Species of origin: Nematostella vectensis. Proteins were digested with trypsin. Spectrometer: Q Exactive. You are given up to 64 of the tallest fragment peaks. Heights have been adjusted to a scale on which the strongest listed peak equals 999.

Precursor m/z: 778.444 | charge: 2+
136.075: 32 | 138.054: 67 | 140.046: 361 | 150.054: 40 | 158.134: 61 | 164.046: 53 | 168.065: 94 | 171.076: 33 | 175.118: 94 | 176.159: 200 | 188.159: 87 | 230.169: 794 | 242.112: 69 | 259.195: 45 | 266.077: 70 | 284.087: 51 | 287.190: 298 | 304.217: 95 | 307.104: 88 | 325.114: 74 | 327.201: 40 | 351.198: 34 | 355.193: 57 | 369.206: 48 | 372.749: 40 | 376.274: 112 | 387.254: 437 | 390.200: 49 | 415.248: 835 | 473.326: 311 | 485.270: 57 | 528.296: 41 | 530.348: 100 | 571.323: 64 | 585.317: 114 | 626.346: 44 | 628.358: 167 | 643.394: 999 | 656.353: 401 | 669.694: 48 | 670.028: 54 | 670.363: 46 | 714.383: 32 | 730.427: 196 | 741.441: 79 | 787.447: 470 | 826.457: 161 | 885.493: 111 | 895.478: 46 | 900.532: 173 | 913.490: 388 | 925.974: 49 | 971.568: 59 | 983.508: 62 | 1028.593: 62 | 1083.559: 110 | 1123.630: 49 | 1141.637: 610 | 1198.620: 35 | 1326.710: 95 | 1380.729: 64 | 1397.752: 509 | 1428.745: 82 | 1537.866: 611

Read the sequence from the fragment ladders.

The precursor ion (m/z 778.444, charge 2+) has a neutral mass of 1554.873 Da.

From the C-terminus, the y series, with water plus one proton (19.018) as its origin:
y1 376.274: +357.256 = K(+229.16)
y2 473.326: +97.052 = P
y3 530.348: +57.022 = G
y4 643.394: +113.046 = P(+15.99)
y5 730.427: +87.033 = S
y6 787.447: +57.020 = G
y7 900.532: +113.085 = L/I
y8 971.568: +71.036 = A
y9 1028.593: +57.025 = G
y10 1141.637: +113.044 = P(+15.99)
From the last y ion to the intact peptide (MH+): 414.24 = a mass that would fit A + N, or G + Q, after taking off the terminal +229.16

b ions: N-terminus first, starting mass one proton (1.007):
b1 287.190: +286.183 = G with the terminal +229.16
b2 415.248: +128.058 = Q
b3 528.296: +113.048 = P(+15.99)
b4 585.317: +57.021 = G
b5 656.353: +71.036 = A
b7 826.457: +170.104 = a mass that would fit A + V, or G + L/I
b8 913.490: +87.033 = S
b 1083.559: +170.069 = a gap of unknown composition
Last b ion to MH+ minus water: 454.31 = a mass that would fit K(+229.16) + P

Match = [TMT6plex]-GQP[Oxidation]GAIGSP[Oxidation]GPK[TMT6plex], mass (calc.) = 1554.877 Da. Note that the steps do not separate L from I.

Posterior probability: 90%
Fragment annotation: internal P[Oxidation]G (171.08) | cleaved tag (230.17) | internal QP[Oxidation] (242.11) | a1 (259.20) | b1 (287.19) | internal P[Oxidation]GAI (355.19) | y1 (376.27) | a2 (387.25) | b2 (415.25) | y2 (473.33) | b3 (528.30) | y3 (530.35) | y10++ (571.32) | b4 (585.32) | y11-H2O++ (626.35) | a5 (628.36) | y4 (643.39) | b5 (656.35) | y5 (730.43) | y6 (787.45) | b7 (826.46) | a8 (885.49) | b8-H2O (895.48) | y7 (900.53) | b8 (913.49) | y8 (971.57) | y9 (1028.59) | b10 (1083.56) | y10-H2O (1123.63) | y10 (1141.64)